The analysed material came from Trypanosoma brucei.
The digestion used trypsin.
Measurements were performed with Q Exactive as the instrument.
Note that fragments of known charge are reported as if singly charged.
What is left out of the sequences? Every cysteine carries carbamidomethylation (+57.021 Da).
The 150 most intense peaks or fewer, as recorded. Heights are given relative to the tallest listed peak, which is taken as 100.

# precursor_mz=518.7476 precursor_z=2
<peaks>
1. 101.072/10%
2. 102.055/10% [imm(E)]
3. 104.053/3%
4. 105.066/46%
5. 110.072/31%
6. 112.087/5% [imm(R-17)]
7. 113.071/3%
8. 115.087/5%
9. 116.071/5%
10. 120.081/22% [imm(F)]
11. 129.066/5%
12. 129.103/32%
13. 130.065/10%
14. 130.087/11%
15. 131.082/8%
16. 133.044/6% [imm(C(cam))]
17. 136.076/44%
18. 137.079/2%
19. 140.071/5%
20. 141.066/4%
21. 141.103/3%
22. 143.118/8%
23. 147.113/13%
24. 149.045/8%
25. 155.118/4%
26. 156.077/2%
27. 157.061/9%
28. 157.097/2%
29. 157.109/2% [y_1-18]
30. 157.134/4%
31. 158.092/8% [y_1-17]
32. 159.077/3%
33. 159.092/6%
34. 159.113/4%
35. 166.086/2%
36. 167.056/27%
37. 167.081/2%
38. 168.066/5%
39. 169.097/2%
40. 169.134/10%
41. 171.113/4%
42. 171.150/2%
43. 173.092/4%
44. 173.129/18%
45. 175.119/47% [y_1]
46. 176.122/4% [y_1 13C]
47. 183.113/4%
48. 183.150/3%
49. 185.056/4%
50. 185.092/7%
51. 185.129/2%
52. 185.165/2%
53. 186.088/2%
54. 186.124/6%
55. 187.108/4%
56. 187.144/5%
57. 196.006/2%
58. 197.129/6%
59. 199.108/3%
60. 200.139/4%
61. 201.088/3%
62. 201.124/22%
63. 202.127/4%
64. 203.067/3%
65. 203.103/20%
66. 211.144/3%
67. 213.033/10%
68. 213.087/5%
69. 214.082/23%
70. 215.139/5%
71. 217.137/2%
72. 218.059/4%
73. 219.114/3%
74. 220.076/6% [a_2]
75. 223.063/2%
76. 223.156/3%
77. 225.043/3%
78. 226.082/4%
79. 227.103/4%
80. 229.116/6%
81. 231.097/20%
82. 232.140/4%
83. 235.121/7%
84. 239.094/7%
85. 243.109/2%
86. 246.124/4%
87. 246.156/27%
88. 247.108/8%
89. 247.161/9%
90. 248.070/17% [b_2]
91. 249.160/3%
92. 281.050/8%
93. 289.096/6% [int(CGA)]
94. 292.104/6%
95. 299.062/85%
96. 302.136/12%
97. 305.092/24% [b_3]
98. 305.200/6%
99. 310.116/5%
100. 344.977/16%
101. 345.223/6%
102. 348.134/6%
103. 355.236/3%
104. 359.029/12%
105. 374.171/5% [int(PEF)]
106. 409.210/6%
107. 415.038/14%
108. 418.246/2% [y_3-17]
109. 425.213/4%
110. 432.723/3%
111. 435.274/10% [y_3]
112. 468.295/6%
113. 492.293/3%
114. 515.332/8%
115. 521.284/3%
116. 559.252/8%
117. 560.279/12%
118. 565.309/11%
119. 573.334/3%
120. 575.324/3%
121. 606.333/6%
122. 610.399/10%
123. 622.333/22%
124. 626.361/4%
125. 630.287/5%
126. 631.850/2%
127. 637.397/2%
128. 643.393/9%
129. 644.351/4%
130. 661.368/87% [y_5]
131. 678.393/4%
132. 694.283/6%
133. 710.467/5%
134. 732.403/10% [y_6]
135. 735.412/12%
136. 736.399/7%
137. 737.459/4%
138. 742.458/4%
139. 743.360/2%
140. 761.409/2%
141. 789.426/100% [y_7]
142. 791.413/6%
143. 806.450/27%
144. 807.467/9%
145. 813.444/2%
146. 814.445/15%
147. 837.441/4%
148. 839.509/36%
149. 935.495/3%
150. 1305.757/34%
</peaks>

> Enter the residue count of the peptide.
Peptide length = 9 residues.

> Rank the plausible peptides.
SCGAPEFLR
Estimated confidence: fairly confident, 95%
Next best: -